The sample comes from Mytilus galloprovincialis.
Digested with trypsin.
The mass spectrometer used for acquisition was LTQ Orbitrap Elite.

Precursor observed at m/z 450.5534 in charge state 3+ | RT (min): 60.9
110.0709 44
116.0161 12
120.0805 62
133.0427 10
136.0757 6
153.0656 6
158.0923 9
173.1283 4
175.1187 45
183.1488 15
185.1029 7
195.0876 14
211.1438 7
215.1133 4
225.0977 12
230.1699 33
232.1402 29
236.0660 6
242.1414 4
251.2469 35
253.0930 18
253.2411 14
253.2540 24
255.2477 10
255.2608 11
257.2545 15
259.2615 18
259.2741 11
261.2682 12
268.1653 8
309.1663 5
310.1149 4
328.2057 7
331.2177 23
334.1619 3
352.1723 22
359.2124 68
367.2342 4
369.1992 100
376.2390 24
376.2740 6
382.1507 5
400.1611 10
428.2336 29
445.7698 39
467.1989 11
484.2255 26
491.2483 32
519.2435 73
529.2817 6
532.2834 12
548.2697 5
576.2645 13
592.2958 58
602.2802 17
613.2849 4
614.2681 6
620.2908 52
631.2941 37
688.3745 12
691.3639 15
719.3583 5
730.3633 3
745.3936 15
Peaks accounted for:
  110.0709 imm(H)
  120.0805 imm(F)
  133.0427 imm(C(cam))
  158.0923 y1-NH3
  175.1187 y1
  185.1029 y3++
  195.0876 HG internal
  215.1133 y2-NH3
  225.0977 DH-CO internal
  230.1699 cleaved tag
  232.1402 y2
  253.0930 DH internal
  310.1149 DHG internal
  331.2177 a1
  352.1723 y3-NH3
  359.2124 b1
  369.1992 y3
  400.1611 FDH internal
  467.1989 y4-NH3
  484.2255 y4
  491.2483 a2
  519.2435 b2
  592.2958 a3
  602.2802 b3-H2O
  613.2849 y5-H2O
  614.2681 y5-NH3
  620.2908 b3
  631.2941 y5
  691.3639 a4
  719.3583 b4
  730.3633 y6
Rank 1: [+229.1629]-EC[+57.0215]TVFDHGR
Chance of being right: 0.99
Elemental formula: C54[13C]4H89N16[15N]O18S | Calculated monoisotopic mass: 1348.6397 Da | Precursor mass error: -1.0 ppm | Intensity explained: 68% | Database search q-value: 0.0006 | Source protein: Tripartite motif-containing protein 2/3 (MGAL_10B036436, A0A8B6EG28) | Protein positions: 192-200 | Precursor neutral mass: 1348.638 Da